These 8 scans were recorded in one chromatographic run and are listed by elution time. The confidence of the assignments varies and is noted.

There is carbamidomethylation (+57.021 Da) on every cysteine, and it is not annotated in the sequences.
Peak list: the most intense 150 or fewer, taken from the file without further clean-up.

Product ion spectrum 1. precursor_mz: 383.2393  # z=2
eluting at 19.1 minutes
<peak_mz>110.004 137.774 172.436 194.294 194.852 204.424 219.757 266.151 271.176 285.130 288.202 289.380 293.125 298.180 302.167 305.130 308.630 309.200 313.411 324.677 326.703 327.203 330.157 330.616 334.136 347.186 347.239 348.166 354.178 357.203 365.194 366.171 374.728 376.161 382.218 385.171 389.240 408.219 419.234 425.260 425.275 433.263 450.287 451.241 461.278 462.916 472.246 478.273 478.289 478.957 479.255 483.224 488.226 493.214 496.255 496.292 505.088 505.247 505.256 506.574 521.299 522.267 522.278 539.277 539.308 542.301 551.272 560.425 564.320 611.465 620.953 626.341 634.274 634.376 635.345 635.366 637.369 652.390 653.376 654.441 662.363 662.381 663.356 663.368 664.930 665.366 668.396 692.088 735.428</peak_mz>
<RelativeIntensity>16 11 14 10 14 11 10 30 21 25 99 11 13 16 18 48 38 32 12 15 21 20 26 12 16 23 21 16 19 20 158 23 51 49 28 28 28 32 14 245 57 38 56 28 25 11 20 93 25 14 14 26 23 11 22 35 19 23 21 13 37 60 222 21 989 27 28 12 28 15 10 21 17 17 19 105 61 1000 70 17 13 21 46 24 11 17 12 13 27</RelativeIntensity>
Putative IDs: {"ILPTHGK": "long shot"}
Labelled peaks: 652.390 [y6] | 425.275 [b4] | 522.267 [y5-NH3] | 634.376 [y6-H2O] | 635.345 [y6-NH3] | 374.728 [prec-NH3^2]

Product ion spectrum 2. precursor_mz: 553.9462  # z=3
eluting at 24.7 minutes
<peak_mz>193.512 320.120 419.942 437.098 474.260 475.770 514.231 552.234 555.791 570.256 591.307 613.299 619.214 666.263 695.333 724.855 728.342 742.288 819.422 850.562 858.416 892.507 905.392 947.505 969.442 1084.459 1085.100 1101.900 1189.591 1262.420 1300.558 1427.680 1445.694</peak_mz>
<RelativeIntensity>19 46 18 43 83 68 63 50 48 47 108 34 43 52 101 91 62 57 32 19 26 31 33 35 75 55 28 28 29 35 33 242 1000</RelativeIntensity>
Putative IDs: {"TIGYDYKDINDSKK": "very likely"}
Monoisotopic mass: 1658.8152 Da
Mass error: +1.0 ppm
Order taken from the database: T1-I2, G3-Y4, D8-I9, N10-K14
Labelled peaks: 591.307 [y5] | 819.422 [y7] | 947.505 [y8] | 474.260 [y8^2] | 555.791 [y9^2] | 613.299 [y10^2] | 1445.694 [y12] | 1427.680 [y12-H2O] | 570.256 [internal-YDYK]

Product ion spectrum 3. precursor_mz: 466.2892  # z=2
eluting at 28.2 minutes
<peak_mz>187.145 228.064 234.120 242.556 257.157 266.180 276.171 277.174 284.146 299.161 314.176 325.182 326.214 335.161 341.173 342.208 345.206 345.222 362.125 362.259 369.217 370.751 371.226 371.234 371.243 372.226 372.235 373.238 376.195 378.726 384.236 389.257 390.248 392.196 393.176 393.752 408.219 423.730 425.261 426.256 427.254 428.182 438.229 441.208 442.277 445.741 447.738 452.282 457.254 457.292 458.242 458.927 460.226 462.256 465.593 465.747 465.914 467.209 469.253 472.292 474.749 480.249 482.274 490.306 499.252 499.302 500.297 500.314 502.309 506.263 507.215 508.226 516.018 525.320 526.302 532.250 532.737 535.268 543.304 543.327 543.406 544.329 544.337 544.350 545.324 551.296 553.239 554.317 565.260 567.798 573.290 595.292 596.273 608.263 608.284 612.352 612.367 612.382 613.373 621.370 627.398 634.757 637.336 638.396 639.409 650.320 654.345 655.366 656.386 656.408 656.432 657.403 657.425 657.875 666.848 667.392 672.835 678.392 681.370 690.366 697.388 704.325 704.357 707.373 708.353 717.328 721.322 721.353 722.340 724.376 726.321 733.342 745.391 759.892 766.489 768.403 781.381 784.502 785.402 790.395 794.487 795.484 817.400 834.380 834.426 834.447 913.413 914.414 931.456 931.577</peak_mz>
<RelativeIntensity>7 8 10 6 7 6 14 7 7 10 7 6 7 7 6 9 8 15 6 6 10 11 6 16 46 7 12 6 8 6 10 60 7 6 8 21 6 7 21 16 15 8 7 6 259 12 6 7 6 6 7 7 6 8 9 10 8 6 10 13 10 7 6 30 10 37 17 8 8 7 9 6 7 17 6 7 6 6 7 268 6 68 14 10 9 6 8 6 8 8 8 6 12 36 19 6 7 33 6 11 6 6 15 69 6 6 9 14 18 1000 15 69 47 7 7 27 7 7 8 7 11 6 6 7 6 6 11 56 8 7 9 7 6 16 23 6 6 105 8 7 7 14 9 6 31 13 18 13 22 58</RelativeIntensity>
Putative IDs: {"FKLTPAVR": "near certain"}
Monoisotopic mass: 930.5651 Da
Mass error: -1.3 ppm
Order taken from the database: A6-R8
Labelled peaks: 345.222 [y3] | 442.277 [y4] | 543.327 [y5] | 656.408 [y6] | 784.502 [y7] | 276.171 [b2] | 389.257 [b3] | 490.306 [b4] | 257.157 [y2-NH3] | 525.320 [y5-H2O] | 526.302 [y5-NH3] | 638.396 [y6-H2O] | 766.489 [y7-H2O] | 384.236 [y7-NH3^2] | 371.243 [b3-H2O] | 372.226 [b3-NH3] | 472.292 [b4-H2O] | 457.292 [prec-H2O^2] | 931.577 [prec] | 369.217 [internal-TPAV] | 544.329 [y5+i]

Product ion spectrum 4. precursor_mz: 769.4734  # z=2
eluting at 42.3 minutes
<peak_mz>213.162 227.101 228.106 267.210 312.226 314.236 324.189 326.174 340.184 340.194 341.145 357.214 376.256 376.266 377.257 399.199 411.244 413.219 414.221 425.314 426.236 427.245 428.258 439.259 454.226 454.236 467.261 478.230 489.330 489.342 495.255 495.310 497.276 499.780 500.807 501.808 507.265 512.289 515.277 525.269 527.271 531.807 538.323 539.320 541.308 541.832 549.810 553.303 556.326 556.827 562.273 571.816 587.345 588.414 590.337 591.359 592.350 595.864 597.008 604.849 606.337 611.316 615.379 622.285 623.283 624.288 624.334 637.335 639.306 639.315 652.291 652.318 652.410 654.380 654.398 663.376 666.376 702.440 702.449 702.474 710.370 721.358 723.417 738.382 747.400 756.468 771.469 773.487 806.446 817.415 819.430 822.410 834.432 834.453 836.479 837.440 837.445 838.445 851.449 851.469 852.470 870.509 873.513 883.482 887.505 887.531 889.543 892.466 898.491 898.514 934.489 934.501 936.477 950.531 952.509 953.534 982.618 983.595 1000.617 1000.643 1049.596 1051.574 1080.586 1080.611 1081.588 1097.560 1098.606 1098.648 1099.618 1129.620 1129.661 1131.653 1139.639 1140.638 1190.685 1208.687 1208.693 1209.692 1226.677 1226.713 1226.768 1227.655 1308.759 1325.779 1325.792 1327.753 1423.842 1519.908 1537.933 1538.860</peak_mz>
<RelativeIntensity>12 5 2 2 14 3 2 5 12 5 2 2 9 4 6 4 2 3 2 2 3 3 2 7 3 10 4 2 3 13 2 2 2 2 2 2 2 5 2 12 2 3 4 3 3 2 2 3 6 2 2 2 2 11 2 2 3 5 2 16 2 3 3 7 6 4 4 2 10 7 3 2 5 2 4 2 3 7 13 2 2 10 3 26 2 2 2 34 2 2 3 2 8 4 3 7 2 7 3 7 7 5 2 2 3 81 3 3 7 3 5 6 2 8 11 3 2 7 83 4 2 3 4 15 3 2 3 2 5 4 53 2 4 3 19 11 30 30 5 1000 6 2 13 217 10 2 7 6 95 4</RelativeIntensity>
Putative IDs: {"LVVPEINANVLTKK": "near certain"}
Monoisotopic mass: 1536.9239 Da
Mass error: +5.4 ppm
Order taken from the database: L1-V2, T12-K14
Labelled peaks: 376.256 [y3] | 489.342 [y4] | 588.414 [y5] | 702.449 [y6] | 773.487 [y7] | 887.531 [y8] | 1000.617 [y9] | 500.807 [y9^2] | 1129.661 [y10] | 1226.713 [y11] | 1325.779 [y12] | 213.162 [b2] | 312.226 [b3] | 538.323 [b5] | 836.479 [b8] | 950.531 [b9] | 1049.596 [b10] | 756.468 [y7-NH3] | 870.509 [y8-NH3] | 982.618 [y9-H2O] | 983.595 [y9-NH3] | 556.326 [y10-H2O^2] | 1208.693 [y11-H2O] | 1209.692 [y11-NH3] | 604.849 [y11-H2O^2] | 1308.759 [y12-NH3] | 654.398 [y12-H2O^2] | 1537.933 [prec] | 227.101 [internal-PE] | 326.174 [internal-VPE] | 399.199 [internal-NANV] | 439.259 [internal-VPEI] | 525.269 [internal-PEINA] | 639.315 [internal-PEINAN] | 228.106 [internal-PE+i] | 556.827 [y10-H2O^2+i]

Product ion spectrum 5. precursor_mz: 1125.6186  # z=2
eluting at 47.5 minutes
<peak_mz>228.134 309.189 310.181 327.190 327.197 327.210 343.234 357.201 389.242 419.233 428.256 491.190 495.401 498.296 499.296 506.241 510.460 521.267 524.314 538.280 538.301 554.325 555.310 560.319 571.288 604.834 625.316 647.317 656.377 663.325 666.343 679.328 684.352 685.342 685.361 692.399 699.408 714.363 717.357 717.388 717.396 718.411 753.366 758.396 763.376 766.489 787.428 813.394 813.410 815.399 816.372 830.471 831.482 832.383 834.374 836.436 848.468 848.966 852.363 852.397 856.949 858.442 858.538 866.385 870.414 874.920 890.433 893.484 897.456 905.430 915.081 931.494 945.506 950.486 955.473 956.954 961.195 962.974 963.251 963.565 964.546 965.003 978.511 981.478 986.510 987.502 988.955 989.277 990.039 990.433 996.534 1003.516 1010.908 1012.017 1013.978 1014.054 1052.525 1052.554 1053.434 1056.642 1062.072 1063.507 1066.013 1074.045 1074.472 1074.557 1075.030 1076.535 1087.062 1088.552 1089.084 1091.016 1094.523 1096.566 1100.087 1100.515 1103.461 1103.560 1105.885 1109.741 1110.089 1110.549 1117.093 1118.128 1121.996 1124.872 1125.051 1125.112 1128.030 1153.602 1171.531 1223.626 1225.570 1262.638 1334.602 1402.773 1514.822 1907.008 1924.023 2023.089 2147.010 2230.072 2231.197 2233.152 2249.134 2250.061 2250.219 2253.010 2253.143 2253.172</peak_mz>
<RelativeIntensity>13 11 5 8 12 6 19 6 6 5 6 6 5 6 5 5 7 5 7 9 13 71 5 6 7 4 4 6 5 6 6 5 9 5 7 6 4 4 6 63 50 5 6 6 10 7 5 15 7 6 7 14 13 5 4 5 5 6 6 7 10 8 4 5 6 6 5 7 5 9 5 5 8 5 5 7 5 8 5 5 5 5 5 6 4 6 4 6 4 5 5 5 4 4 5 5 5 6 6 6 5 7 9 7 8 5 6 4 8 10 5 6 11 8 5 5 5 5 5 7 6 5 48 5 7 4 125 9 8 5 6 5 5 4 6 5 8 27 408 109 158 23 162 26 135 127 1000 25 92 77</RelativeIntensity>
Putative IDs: {"QVVPNPTNQTDILIYPNPVK": "very likely"}
Monoisotopic mass: 2249.2056 Da
Mass error: +7.6 ppm
Order taken from the database: Q1-V2, P4-N5, P6-T7, N8-Q9, T10-D11, P16-N17, P18-K20
Labelled peaks: 343.234 [y3] | 554.325 [y5] | 717.396 [y6] | 830.471 [y7] | 1056.642 [y9] | 1514.822 [y13] | 856.949 [y15^2] | 1924.023 [y17] | 2023.089 [y18] | 228.134 [b2] | 327.197 [b3] | 538.301 [b5] | 978.511 [b9] | 1907.008 [y17-NH3] | 1003.516 [y18-NH3^2] | 1052.554 [y19-H2O^2] | 309.189 [b3-H2O] | 310.181 [b3-NH3] | 521.267 [b5-NH3] | 1117.093 [prec-NH3^2] | 2250.219 [prec]

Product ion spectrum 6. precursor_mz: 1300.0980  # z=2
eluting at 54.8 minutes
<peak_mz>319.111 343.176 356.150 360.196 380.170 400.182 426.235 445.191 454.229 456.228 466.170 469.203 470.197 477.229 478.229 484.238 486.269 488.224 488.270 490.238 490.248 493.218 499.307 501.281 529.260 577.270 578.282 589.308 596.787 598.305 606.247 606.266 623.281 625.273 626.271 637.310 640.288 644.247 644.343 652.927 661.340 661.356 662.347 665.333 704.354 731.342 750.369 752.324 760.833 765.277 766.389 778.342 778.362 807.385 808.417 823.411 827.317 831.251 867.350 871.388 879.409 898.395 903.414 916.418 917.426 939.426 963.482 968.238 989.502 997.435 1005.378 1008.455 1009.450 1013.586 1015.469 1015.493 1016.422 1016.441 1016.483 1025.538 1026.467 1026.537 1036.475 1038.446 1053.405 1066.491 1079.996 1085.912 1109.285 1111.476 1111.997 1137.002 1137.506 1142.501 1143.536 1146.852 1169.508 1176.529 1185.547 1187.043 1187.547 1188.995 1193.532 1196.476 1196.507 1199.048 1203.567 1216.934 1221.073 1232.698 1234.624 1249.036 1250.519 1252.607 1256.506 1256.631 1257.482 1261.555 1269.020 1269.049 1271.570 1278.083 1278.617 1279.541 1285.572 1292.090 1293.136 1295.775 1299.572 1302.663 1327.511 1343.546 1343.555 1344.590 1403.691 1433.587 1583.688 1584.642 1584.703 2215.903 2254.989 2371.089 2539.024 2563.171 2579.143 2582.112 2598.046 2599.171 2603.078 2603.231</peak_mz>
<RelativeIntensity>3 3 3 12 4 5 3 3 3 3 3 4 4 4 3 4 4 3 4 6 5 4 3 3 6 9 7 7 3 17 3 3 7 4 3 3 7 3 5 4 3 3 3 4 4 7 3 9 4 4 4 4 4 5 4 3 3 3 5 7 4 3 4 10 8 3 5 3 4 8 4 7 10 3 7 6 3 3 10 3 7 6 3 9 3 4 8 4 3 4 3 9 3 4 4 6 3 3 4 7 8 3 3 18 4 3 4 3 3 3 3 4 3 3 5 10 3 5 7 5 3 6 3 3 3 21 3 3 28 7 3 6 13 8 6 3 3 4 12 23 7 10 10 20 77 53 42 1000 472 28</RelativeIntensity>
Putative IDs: {"VEVNSGSGWVQIFSDDTNSSEWR": "toss-up"}
Labelled peaks: 490.238 [y3] | 577.270 [y4] | 778.342 [y6] | 879.409 [y7] | 1196.476 [y10] | 1343.555 [y11] | 1584.703 [y13] | 2371.089 [y21] | 529.260 [b5] | 916.418 [b9] | 1015.493 [b10] | 1143.536 [b11] | 1256.631 [b12] | 1403.691 [b13] | 2254.989 [y20-NH3] | 898.395 [b9-H2O] | 2599.171 [prec] | 917.426 [b9+i]

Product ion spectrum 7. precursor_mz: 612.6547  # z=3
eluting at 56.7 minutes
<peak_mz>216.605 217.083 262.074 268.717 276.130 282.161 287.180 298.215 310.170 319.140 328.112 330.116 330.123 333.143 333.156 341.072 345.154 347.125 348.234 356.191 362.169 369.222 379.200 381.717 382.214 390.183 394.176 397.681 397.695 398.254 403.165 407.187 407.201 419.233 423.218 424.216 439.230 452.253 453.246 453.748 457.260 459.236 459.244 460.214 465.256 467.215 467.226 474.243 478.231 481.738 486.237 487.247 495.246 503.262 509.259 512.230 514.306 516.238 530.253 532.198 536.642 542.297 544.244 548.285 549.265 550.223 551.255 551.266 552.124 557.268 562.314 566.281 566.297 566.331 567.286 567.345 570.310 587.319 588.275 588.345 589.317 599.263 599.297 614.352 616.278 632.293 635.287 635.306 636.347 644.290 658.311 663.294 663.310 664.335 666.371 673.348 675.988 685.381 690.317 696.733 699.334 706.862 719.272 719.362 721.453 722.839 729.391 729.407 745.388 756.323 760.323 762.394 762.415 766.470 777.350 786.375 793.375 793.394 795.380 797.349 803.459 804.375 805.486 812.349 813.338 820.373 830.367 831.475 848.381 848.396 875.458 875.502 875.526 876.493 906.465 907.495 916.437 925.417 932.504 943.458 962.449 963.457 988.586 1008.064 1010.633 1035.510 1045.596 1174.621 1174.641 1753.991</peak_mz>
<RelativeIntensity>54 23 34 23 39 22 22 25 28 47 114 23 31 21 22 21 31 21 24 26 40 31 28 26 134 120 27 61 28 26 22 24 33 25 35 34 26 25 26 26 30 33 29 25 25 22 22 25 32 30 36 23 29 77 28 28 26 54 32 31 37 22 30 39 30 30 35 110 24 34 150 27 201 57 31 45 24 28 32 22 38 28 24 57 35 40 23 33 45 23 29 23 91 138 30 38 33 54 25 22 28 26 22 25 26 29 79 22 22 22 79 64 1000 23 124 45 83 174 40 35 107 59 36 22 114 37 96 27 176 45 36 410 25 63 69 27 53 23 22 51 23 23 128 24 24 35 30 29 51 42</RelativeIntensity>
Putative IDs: {"DTEIGFNAILPVAANYK": "near certain"}
Monoisotopic mass: 1834.9465 Da
Mass error: -2.3 ppm
Order taken from the database: D1-T2, E3-G5, P11-V12, Y16-K17
Labelled peaks: 310.170 [y2] | 424.216 [y3] | 566.297 [y5] | 762.415 [y7] | 381.717 [y7^2] | 875.502 [y8] | 988.586 [y9] | 217.083 [b2] | 516.238 [b5] | 663.310 [b6] | 777.350 [b7] | 848.381 [b8] | 407.187 [y3-NH3] | 478.231 [y4-NH3] | 549.265 [y5-NH3] | 745.388 [y7-NH3] | 328.112 [b3-H2O] | 760.323 [b7-NH3] | 830.367 [b8-H2O] | 943.458 [b9-H2O] | 635.306 [a6] | 298.215 [internal-AIL] | 319.140 [internal-GFN] | 333.156 [internal-FNA] | 356.191 [internal-VAAN] | 453.246 [internal-PVAAN]

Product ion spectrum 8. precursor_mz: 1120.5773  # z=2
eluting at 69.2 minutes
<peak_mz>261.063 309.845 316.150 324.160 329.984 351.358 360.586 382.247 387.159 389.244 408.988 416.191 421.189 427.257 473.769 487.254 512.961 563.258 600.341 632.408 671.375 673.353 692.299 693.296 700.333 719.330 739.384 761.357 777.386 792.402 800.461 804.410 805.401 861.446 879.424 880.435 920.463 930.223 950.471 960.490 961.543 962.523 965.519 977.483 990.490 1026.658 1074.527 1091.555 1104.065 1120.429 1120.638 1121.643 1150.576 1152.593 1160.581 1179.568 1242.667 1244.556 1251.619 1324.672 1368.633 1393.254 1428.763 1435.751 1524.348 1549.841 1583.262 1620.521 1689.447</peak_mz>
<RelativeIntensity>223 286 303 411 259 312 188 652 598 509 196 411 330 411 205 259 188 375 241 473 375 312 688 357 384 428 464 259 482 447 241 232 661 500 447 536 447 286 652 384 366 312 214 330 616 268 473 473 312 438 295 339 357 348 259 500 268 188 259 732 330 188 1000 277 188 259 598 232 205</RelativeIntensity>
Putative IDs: {"GFNPFEILATSLASCTAATLR": "near certain"}
Monoisotopic mass: 2239.1307 Da
Mass error: +4.2 ppm
Order taken from the database: G1-P4, L8-A9, S11-L12, C15-A18, T19-R21
Labelled peaks: 389.244 [y3] | 792.402 [y7] | 879.424 [y8] | 950.471 [y9] | 1150.576 [y11] | 1251.619 [y12] | 1435.751 [y14] | 416.191 [b4] | 563.258 [b5] | 692.299 [b6] | 805.401 [b7] | 1160.581 [b11-NH3] | 777.386 [a7] | 487.254 [internal-PFEI] | 671.375 [internal-PFEILA]

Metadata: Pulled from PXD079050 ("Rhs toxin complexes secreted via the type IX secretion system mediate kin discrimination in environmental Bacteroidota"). Organism of origin: Chryseobacterium nematophagum. The sample: material: culture supernatant (secreted proteins); genotype: wild type; time: overnight culture; extract: TCA precipitation. Protein digestion was performed with trypsin. Analysis was carried out on timsTOF HT.